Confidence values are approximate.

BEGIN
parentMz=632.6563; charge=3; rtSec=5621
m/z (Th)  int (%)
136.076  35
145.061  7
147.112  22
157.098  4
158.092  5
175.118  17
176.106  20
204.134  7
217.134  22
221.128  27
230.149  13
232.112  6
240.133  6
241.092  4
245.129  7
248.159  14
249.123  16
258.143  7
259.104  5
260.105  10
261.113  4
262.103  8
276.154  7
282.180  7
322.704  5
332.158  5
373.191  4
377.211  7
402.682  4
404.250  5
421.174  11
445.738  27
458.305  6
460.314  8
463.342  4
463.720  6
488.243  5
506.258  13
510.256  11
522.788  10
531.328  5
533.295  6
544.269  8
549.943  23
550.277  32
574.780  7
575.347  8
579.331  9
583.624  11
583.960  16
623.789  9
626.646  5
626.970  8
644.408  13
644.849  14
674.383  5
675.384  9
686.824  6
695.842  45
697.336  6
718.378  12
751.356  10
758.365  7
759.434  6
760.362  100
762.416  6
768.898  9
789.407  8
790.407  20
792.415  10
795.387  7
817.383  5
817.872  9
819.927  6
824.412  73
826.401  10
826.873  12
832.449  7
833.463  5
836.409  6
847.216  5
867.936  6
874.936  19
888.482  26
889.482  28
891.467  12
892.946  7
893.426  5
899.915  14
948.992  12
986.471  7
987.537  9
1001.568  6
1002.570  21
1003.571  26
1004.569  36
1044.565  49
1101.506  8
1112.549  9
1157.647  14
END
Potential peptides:
1. SGNTTFMIGVEDIRVEK - 99%
Mods: none | Calculated monoisotopic mass: 1894.9459 Da | Explained intensity: 21% | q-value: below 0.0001 | Source protein: YaaQ (BATR1942_18755, A0ABM5M3J2) | Protein positions: 39-55 | Protein's organism: Bacillus atrophaeus | Precursor neutral mass: 1894.947 Da
Peaks accounted for:
  147.11 y1 +K
  276.15 y2 +E
  531.33 y4 +RV
  644.41 y5 +I
  322.70 y5 2+
  759.43 y6 +D
  888.48 y7 +E
  987.54 y8 +V
  1044.57 y9 +G
  522.79 y9 2+
  1157.65 y10 +I
  579.33 y10 2+
  644.85 y11 2+ +M
  718.38 y12 2+ +F
  768.90 y13 2+ +T
  145.06 b2 +SG
  259.10 b3 +N
  258.14 y2-H2O
  867.94 y15-NH3 2+
  241.09 b3-H2O
  626.65 precursor-H2O 3+
  626.97 precursor-NH3 3+
  889.48 y7 isotope

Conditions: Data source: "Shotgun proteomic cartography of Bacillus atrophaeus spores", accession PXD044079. The sample was sourced from Bacillus atrophaeus ATCC 9372. Sample details: strain: ATCC 9372; material: spores; extract: SDS-PAGE single band, trypsin digest. Proteolysis was carried out with trypsin. Instrument: Q Exactive HF.